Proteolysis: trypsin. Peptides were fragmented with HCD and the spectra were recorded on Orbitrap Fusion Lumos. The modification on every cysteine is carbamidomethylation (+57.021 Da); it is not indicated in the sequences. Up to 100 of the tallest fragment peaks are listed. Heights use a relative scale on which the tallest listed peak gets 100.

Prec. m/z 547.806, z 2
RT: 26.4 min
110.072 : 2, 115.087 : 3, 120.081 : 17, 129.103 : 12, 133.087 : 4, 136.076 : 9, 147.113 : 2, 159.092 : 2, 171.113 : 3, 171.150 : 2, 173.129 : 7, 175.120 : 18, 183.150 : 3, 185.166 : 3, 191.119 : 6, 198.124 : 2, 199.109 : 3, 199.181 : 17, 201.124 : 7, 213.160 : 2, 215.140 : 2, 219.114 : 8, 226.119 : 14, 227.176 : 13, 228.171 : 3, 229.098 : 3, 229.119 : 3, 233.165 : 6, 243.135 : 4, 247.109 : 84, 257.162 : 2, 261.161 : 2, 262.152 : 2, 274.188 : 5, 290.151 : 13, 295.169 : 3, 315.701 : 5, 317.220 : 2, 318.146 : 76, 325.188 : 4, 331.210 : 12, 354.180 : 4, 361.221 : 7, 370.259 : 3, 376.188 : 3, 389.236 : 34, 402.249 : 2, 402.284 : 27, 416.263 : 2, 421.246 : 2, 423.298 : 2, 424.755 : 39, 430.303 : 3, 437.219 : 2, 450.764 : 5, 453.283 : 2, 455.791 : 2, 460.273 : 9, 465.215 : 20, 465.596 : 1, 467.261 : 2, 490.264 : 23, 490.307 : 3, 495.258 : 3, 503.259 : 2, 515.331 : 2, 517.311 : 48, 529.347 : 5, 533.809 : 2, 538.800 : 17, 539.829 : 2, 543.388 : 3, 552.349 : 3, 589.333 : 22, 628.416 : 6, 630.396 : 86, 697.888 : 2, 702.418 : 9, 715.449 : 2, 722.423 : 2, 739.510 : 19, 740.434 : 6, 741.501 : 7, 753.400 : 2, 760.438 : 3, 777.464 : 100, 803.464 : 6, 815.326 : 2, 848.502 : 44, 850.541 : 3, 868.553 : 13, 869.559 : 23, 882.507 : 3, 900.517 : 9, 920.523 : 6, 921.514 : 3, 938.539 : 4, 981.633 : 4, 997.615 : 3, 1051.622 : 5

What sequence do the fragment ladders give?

The neutral mass is 1093.597 Da for the 2+ precursor at m/z 547.806.

y-ion series, C-terminus onward, starting at 19.018 (water plus a proton):
y1 175.120: +156.102 = R
y2 274.188: +99.068 = V
y3 402.284: +128.096 = K
y4 517.311: +115.027 = D
y5 630.396: +113.085 = L/I
y6 777.464: +147.068 = F
y7 848.502: +71.038 = A
Subtract the last y ion from the whole peptide (MH+): 246.10 = a mass that would fit M(+15.99) + V

b series | from N-terminus | start H+ (1.007):
b2 247.109: +246.102 = a mass that would fit M(+15.99) + V
b3 318.146: +71.037 = A
b4 465.215: +147.069 = F

What the steps support is [gap 246.102]AFLDKVR; they leave the rest open. Mass does not tell L from I, so L stands for either.

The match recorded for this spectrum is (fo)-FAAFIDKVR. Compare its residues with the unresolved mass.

246.102 Da is (fo)-FA, whose residues add up to 246.100.
The whole peptide comes to 1093.592 Da, against 1093.597 measured.

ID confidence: probable
Peak annotations:
y1 175.120
y2 274.188
y3 402.284
y4 517.311
y5 630.396
y5^2 315.701
y6 777.464
y6^2 389.236
y7 848.502
y7^2 424.755
y8^2 460.273
b2 247.109
b3 318.146
b4 465.215
y2-17 257.162
y6-17 760.438
b2-18 229.098
a2 219.114
a3 290.151
a4 437.219
precursor-18^2 538.800
internal-ID-28 201.124
internal-KV 228.171
internal-ID 229.119
internal-FI-28 233.165
internal-FI 261.161
internal-FID 376.188
Imm-F 120.081